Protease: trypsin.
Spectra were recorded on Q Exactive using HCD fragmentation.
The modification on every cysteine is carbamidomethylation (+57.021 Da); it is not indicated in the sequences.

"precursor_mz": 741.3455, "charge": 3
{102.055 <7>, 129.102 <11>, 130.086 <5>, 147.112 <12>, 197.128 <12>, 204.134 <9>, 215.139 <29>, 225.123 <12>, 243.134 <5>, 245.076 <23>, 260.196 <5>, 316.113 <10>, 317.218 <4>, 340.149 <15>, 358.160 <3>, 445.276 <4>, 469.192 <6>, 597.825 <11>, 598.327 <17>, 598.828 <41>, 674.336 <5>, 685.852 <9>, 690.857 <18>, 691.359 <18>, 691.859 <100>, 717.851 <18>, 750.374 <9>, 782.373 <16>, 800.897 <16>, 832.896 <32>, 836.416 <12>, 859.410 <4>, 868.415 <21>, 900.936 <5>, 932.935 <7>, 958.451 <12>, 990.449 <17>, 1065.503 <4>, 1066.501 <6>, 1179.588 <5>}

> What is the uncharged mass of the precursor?
Subtract 1.00728 from the m/z and multiply the result by 3: 2221.015 Da.

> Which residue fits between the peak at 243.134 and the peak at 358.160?
The difference is 115.026, which corresponds to aspartate (D), residue mass 115.027.

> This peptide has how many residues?
Its length is 20 residues.

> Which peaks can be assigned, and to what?
147.112 [y1 +K], 260.196 [y2 +L], 445.276 [y4 +NA], 674.336 [y12++], 717.851 [y13++ +S], 782.373 [y14++ +E], 832.896 [y15++ +T], 868.415 [y16++ +A], 932.935 [y17++ +E], 990.449 [y18++ +D], 243.134 [b2 +EL], 358.160 [b3 +D], 129.102 [y1-H2O], 130.086 [y1-NH3], 685.852 [y13-CH4SO++], 750.374 [y14-CH4SO++], 800.897 [y15-CH4SO++], 836.416 [y16-CH4SO++], 859.410 [y16-H2O++], 900.936 [y17-CH4SO++], 958.451 [y18-CH4SO++], 225.123 [b2-H2O], 340.149 [b3-H2O], 469.192 [b4-H2O], 102.055 [a1], 215.139 [a2], 316.113 [internal DEA]

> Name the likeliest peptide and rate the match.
{"ELDEATESNEAM[Oxidation]GREVNALK": "very high, 99%"}

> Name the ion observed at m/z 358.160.
That's b3 at m/z 358.160, in other words the first 3 residues (ELD), charge 1+.

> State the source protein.
Myosin-11 (MYH11, P35749), residues 1906 to 1925.